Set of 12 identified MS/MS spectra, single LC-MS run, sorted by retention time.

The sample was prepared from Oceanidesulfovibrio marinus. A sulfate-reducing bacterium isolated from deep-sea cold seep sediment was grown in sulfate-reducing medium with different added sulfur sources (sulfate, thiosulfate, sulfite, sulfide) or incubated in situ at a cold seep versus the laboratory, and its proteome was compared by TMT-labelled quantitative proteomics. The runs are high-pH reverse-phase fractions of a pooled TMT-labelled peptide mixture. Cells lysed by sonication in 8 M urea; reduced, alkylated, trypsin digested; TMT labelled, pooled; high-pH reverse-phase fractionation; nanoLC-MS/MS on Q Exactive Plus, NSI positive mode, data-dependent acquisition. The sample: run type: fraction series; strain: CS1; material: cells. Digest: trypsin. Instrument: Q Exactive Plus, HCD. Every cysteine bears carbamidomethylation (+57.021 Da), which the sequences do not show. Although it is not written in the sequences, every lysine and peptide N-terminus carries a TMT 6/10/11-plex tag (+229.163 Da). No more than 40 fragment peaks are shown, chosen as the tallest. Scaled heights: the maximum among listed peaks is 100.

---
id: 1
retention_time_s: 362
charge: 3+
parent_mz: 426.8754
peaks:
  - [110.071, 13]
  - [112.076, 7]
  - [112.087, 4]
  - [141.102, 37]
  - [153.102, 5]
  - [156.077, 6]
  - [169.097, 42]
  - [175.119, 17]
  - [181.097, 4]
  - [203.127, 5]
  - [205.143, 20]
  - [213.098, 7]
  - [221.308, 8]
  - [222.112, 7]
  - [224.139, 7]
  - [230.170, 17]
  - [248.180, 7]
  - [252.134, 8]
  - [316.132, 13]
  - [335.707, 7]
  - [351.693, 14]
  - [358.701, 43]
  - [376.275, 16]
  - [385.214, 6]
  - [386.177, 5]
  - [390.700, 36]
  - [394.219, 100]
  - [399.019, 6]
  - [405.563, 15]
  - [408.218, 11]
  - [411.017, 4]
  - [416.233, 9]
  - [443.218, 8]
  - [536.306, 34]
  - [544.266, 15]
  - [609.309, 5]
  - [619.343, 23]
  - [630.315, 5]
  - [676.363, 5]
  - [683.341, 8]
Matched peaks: immonium H (110.071), immonium R-NH3 (112.087), y1 (175.119), y3++ (222.112), cleaved tag (230.170), b2 (416.233), y3 (443.218), y4 (544.266)
Shortlist:
1. EGM[Oxidation]TATHMR - 0.90
Calculated monoisotopic mass: 1277.6059 Da
Share of listed intensity explained: 15%
Protein match: Flagellar motor protein MotB (DQK91_13275, A0A6P1ZF66)
Position in protein: 35-43
Protein's organism: Oceanidesulfovibrio marinus
Order not shown by the fragments: E1-G2, M3-A5, H7-M8

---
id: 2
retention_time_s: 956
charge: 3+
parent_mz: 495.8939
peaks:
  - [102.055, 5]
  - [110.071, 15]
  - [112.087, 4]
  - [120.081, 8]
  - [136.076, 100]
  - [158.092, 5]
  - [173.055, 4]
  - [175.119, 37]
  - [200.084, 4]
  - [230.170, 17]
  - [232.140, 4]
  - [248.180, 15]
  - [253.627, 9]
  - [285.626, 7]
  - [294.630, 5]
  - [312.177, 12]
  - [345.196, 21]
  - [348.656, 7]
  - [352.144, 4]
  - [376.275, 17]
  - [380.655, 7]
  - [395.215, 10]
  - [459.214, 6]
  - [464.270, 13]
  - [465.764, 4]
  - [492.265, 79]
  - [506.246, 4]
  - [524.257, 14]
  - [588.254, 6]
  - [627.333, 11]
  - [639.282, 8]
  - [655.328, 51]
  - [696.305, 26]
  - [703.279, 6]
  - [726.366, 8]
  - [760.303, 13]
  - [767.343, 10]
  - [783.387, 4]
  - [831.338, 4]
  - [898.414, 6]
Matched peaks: immonium E (102.055), immonium H (110.071), immonium R-NH3 (112.087), immonium F (120.081), immonium Y (136.076), y1-NH3 (158.092), GD internal (173.055), y1 (175.119), cleaved tag (230.170), y4-H2O++ (285.626), y4++ (294.630), y2 (312.177), b1 (345.196), y6-CH4SO++ (348.656), y5++ (352.144), y6++ (380.655), y3-CH4SO (395.215), y3 (459.214), a2 (464.270), b2 (492.265), y4-CH4SO (524.257), y4 (588.254), a3 (627.333), y5-CH4SO (639.282), b3 (655.328), y6-CH4SO (696.305), y5 (703.279), b4 (726.366), y6 (760.303), y7-CH4SO (767.343), b5 (783.387), y7 (831.338), b6 (898.414)
Shortlist:
1. DFYAGDEM[Oxidation]HR - 0.99
Calculated monoisotopic mass: 1484.6557 Da
Share of listed intensity explained: 90%
Protein match: Cyclophilin-like domain-containing protein (DQK91_16420, A0A6P1ZD12)
Position in protein: 119-128
Protein's organism: Oceanidesulfovibrio marinus
Order not shown by the fragments: none

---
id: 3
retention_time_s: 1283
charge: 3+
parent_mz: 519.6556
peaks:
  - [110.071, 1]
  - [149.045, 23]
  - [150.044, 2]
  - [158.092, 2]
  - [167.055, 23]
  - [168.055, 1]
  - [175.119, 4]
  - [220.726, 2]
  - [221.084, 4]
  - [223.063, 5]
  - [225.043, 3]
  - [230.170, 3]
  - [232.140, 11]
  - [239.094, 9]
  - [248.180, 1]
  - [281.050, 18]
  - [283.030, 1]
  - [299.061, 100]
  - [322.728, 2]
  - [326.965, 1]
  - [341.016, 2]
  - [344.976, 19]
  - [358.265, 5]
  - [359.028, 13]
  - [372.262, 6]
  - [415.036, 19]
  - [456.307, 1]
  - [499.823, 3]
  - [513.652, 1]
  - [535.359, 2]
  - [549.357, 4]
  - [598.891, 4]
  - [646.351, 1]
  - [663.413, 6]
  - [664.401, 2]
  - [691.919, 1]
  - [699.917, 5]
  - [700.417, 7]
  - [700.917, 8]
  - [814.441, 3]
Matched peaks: y1-NH3 (158.092), y1 (175.119), cleaved tag (230.170), y2 (232.140), b2++ (322.728), b3++ (372.262), b5++ (456.307), b6++ (499.823), prec-H2O+++ (513.652), b7++ (549.357), b8++ (598.891), y6 (646.351), b9++ (663.413), b10++ (691.919), y8 (814.441)
Shortlist:
1. GKVPASVVEGR - 0.99
Calculated monoisotopic mass: 1555.9452 Da
Share of listed intensity explained: 16%
Protein match: Trigger factor (tig, A0A6P1ZGE1)
Position in protein: 47-57
Protein's organism: Oceanidesulfovibrio marinus
Order not shown by the fragments: G1-K2, P4-A5

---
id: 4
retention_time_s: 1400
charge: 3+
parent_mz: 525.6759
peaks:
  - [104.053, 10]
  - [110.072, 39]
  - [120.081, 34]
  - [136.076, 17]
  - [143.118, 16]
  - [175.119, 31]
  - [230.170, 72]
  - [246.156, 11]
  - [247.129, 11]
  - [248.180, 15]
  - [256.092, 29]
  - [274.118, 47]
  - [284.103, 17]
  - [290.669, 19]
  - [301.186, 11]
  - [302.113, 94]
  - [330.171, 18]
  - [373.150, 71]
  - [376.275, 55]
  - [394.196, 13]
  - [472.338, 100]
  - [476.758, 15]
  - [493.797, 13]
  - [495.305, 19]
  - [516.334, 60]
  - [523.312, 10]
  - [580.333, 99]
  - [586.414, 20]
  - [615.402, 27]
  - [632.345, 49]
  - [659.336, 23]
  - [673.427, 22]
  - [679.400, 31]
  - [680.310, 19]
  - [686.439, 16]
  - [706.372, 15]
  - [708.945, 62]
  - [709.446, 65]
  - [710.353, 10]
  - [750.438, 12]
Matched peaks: cleaved tag (230.170), y1 (376.275), y4++ (472.338), b5++ (495.305), y3 (586.414), b4 (632.345)
Shortlist:
1. SVTDKPIK - 0.90
Calculated monoisotopic mass: 1574.0012 Da
Share of listed intensity explained: 24%
Protein match: Signal recognition particle protein (ffh, A0A6P1ZKA0)
Position in protein: 264-271
Protein's organism: Oceanidesulfovibrio marinus
Order not shown by the fragments: S1-D4, P6-I7

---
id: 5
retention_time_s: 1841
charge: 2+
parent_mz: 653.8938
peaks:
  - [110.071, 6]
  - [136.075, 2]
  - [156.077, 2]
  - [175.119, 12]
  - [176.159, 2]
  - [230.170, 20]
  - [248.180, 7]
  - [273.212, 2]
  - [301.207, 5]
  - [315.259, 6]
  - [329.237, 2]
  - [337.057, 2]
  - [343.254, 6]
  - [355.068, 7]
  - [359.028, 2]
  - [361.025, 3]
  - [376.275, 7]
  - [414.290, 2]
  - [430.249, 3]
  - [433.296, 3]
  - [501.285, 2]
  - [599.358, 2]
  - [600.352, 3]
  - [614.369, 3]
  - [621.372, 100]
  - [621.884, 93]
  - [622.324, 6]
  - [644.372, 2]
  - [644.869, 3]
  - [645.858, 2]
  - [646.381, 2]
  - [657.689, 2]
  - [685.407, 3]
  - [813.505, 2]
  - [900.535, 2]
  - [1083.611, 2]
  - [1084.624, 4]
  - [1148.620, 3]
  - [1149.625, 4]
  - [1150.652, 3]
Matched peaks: cleaved tag (230.170), a1 (315.259), b1 (343.254), y1 (376.275), y2 (433.296), y7-CH4SO (900.535)
Shortlist:
1. IM[Oxidation]AEALGK - 0.90
Calculated monoisotopic mass: 1305.7732 Da
Share of listed intensity explained: 13%
Order not shown by the fragments: M2-L6

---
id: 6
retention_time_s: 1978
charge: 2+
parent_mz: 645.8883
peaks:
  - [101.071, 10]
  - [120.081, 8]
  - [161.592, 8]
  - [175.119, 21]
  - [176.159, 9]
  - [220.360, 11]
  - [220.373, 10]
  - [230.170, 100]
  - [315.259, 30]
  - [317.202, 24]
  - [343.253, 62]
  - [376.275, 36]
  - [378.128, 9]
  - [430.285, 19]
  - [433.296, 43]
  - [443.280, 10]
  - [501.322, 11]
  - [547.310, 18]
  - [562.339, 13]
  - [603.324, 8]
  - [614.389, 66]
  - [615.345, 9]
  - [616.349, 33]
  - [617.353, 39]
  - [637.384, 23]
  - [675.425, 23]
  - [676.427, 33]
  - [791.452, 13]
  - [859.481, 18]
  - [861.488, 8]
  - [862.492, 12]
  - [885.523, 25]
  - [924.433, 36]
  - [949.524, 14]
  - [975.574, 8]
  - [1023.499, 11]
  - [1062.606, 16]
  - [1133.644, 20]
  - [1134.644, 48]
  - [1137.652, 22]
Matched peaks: cleaved tag (230.170), b1 (317.202), y1 (376.275), b2 (430.285), y2 (433.296), b3 (501.322), y3 (562.339), b4 (616.349), y4 (675.425), y6 (861.488)
Shortlist:
1. SLADLEGK - 0.99
Calculated monoisotopic mass: 1289.7597 Da
Share of listed intensity explained: 33%
Order not shown by the fragments: none

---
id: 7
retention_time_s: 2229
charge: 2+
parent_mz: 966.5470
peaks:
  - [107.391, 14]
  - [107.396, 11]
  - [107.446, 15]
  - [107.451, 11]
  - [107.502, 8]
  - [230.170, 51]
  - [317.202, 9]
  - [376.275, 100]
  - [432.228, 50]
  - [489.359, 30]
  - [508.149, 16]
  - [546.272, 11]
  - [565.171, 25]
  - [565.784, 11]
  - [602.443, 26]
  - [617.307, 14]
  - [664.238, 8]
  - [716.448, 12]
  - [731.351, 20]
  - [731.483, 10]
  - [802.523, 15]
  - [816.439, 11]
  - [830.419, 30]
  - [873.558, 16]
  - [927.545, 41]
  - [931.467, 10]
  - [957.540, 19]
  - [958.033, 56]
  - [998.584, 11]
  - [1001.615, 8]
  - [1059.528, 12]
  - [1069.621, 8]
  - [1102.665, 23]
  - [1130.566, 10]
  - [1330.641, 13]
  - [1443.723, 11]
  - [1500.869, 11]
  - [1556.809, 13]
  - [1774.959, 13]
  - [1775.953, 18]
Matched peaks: cleaved tag (230.170), b1 (317.202), y1 (376.275), b2 (432.228), y2 (489.359), b3 (546.272), y3 (602.443), b4 (617.307), b5 (731.351), y4 (731.483), y5 (802.523), b6 (830.419), y6 (873.558), b7 (931.467), prec-H2O++ (957.540), prec-NH3++ (958.033), y7 (1001.615), b8 (1059.528), y8 (1102.665), b9 (1130.566), b11 (1330.641), b12 (1443.723), y12 (1500.869), b13 (1556.809)
Shortlist:
1. SDNANVTQAAELIK - 0.99
Calculated monoisotopic mass: 1931.0730 Da
Share of listed intensity explained: 71%
Order not shown by the fragments: none

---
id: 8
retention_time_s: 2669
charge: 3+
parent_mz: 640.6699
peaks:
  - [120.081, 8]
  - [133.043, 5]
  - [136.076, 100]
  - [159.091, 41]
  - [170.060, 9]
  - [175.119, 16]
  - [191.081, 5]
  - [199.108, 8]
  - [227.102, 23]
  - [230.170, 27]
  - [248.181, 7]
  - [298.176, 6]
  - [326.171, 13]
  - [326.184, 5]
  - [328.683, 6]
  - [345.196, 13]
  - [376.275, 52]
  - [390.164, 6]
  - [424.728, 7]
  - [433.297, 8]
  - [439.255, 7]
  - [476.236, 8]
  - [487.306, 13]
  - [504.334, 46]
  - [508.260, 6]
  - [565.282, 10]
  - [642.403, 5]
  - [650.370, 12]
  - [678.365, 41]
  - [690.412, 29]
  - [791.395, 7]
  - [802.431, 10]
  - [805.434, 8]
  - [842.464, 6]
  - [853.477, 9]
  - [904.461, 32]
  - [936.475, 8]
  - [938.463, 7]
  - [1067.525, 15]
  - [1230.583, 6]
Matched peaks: immonium Y (136.076), immonium W (159.091), PE-CO internal (199.108), PE internal (227.102), cleaved tag (230.170), y1 (376.275), PEY internal (390.164), y2-NH3 (487.306), y2 (504.334), b2 (508.260), b3 (565.282), a4 (650.370), b4 (678.365), y3 (690.412), y4 (853.477), b6 (904.461), b7 (1067.525), b8 (1230.583)
Shortlist:
1. YDGLPEYYWQK - 0.98
Calculated monoisotopic mass: 1918.9871 Da
Share of listed intensity explained: 73%
Protein match: SufD family Fe-S cluster assembly protein (DQK91_11755, A0A6P1ZIQ2)
Position in protein: 81-91
Protein's organism: Oceanidesulfovibrio marinus
Order not shown by the fragments: Y1-D2, P5-E6
Apparently also in the isolation window: DMPFAFPAR, 2+, precursor 640.84. Ions: y1 (175.119), b2 (476.236), b5 (791.395), y7 (805.434), y8 (936.475), b6 (938.463)

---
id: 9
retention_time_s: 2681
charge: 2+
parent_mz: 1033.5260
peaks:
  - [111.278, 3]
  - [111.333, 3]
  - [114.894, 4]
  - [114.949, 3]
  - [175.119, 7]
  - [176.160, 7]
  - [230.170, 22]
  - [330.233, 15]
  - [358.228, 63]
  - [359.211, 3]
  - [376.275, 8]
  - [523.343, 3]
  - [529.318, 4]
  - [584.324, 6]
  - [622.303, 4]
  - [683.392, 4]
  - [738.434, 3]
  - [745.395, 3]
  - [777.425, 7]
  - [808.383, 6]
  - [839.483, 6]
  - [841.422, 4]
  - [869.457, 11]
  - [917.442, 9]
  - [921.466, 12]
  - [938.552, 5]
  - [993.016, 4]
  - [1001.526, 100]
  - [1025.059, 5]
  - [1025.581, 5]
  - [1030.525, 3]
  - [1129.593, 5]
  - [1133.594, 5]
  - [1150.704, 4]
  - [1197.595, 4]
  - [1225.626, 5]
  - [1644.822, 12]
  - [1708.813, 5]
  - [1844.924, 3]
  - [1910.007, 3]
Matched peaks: y1 (175.119), cleaved tag (230.170), a1 (330.233), b1 (358.228), b3 (584.324), b4 (683.392), y7-CH4SO (777.425), y7 (841.422), b6 (869.457), prec-CH4SO++ (1001.526), y10-CH4SO (1133.594), y10 (1197.595), b9 (1225.626), y15-CH4SO (1644.822), y15 (1708.813)
Shortlist:
1. QPEVADLQDLTAYAM[Oxidation]R - 0.90
Calculated monoisotopic mass: 2065.0353 Da
Share of listed intensity explained: 69%
Order not shown by the fragments: P2-E3, A5-D6, L7-D9, L10-M15

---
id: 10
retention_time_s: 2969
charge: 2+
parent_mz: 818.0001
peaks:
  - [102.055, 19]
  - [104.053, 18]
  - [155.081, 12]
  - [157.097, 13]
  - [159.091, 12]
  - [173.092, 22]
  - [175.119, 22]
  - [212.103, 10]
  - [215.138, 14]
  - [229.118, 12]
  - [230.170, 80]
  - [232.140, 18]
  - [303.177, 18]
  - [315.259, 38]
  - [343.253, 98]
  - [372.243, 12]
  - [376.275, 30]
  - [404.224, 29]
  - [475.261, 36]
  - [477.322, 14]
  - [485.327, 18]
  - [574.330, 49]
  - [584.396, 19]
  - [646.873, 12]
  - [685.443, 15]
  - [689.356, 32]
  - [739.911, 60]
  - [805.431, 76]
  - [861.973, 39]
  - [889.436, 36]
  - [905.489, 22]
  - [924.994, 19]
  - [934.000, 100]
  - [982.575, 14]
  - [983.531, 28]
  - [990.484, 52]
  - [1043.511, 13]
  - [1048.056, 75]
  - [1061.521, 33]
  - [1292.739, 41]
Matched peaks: cleaved tag (230.170), a1 (315.259), b1 (343.253), y1 (376.275), y2 (477.322), y10++ (646.873), y7 (982.575), y10 (1292.739)
Shortlist:
1. LPNVGTFSLTK - 0.90
Calculated monoisotopic mass: 1633.9809 Da
Share of listed intensity explained: 26%
Protein match: HU family DNA-binding protein (DQK91_13840, A0A6P1ZEN4)
Position in protein: 48-58
Protein's organism: Oceanidesulfovibrio marinus
Order not shown by the fragments: P2-V4, G5-L9

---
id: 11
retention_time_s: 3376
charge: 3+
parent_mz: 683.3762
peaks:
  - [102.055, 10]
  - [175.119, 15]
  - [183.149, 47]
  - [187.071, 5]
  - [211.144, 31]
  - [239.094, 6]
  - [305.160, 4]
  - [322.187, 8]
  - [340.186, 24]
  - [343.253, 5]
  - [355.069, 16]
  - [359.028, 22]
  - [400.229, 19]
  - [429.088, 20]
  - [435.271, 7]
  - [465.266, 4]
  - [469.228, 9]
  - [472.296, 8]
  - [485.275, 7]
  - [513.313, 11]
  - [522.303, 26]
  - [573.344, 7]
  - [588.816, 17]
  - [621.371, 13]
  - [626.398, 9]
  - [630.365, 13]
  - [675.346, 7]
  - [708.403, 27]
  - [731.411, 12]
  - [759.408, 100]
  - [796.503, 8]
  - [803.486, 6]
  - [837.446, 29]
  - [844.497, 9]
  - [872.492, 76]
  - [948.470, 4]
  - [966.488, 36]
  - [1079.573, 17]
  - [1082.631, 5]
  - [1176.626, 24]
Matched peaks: immonium E (102.055), y1 (175.119), LP-CO internal (183.149), GE internal (187.071), LP internal (211.144), y2-NH3 (305.160), y2 (322.187), ELP internal (340.186), b1 (343.253), y3 (435.271), PLEE internal (469.228), b2 (472.296), y4 (522.303), b3 (573.344), y10++ (588.816), y5 (621.371), b4 (630.365), y6 (708.403), a5 (731.411), b5 (759.408), y7 (837.446), a6 (844.497), b6 (872.492), y8-H2O (948.470), y8 (966.488), y9 (1079.573), b8 (1082.631), y10 (1176.626)
Shortlist:
1. LETGELPLEESVSLFR - 0.99
Calculated monoisotopic mass: 2047.1040 Da
Share of listed intensity explained: 81%
Protein match: Exodeoxyribonuclease 7 small subunit (xseB, A0A6P1ZF82)
Position in protein: 25-40
Protein's organism: Oceanidesulfovibrio marinus
Order not shown by the fragments: none

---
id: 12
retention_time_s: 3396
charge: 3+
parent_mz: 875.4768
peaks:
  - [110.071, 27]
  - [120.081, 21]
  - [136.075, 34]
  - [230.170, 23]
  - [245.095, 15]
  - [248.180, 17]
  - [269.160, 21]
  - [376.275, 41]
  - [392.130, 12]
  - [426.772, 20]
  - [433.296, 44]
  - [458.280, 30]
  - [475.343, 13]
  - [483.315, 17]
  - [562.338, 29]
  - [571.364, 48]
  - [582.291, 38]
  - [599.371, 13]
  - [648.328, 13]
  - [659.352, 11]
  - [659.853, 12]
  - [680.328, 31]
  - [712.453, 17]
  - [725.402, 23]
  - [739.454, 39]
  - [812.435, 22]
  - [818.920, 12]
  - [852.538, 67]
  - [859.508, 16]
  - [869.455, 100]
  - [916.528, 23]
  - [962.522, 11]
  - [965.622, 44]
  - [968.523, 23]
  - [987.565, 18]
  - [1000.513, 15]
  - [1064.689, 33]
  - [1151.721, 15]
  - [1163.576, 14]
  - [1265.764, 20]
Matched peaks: immonium Y (136.075), cleaved tag (230.170), PM[Oxidation] internal (245.095), y1 (376.275), PM[Oxidation]M[Oxidation] internal (392.130), y2 (433.296), b2 (458.280), y3 (562.338), b3 (571.364), y10-CH4SO++ (648.328), y10++ (680.328), y4 (725.402), b5 (739.454), y5 (812.435), b6 (852.538), y6 (869.455), b7 (965.622), y7 (968.523), b8 (1064.689), b9 (1151.721), b11 (1265.764)
Shortlist:
1. LDIPAILVSGGPM[Oxidation]M[Oxidation]VGSYEGK - 0.99
Calculated monoisotopic mass: 2623.4007 Da
Share of listed intensity explained: 68%
Protein match: Dihydroxy-acid dehydratase (ilvD, A0A6P1ZKK4)
Position in protein: 133-153
Protein's organism: Oceanidesulfovibrio marinus
Order not shown by the fragments: L1-D2, P4-A5, P12-M14